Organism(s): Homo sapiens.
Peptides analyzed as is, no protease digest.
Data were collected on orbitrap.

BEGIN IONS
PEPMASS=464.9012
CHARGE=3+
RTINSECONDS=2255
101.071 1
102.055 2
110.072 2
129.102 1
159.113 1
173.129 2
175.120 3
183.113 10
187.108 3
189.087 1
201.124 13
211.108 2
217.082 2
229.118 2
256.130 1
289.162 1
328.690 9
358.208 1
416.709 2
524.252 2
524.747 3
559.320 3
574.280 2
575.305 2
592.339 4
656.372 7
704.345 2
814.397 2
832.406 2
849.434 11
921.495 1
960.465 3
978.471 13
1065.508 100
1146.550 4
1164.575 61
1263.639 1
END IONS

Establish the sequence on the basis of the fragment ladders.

Converting the precursor at m/z 464.9012 (3+) to neutral mass gives 1391.682 Da.

y series from the C-terminal end, starting value H2O + H+ (19.018):
y1 175.120: +156.102 = R
y2 289.162: +114.042 = N
y? 849.434: +560.272 = an open gap
y? 978.471: +129.037 = E
y? 1065.508: +87.037 = S
y? 1164.575: +99.067 = V
y? 1263.639: +99.064 = V
Subtracting the last y ion from MH+: 129.05 = E

From these steps alone: EVVSE<gap 560.272>NR.

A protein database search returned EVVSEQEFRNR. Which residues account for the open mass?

560.272 = QEFR (calculated 560.271)
The whole peptide comes to 1391.679 Da, against 1391.682 measured.

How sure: almost certain
Ions assigned: 175.120 is y1 | 289.162 is y2 | 849.434 is y6 | 978.471 is y7 | 1065.508 is y8 | 1164.575 is y9 | 1263.639 is y10 | 229.118 is b2 | 575.305 is y4-NH3 | 704.345 is y5-NH3 | 832.406 is y6-NH3 | 416.709 is y6-NH3++ | 960.465 is y7-H2O | 524.252 is y8-H2O++ | 524.747 is y8-NH3++ | 574.280 is y9-NH3++ | 211.108 is b2-H2O | 102.055 is a1 | 201.124 is a2 | 159.113 is internal VS-CO | 187.108 is internal VS | 189.087 is internal SE-CO | 217.082 is internal SE | 101.071 is Q immonium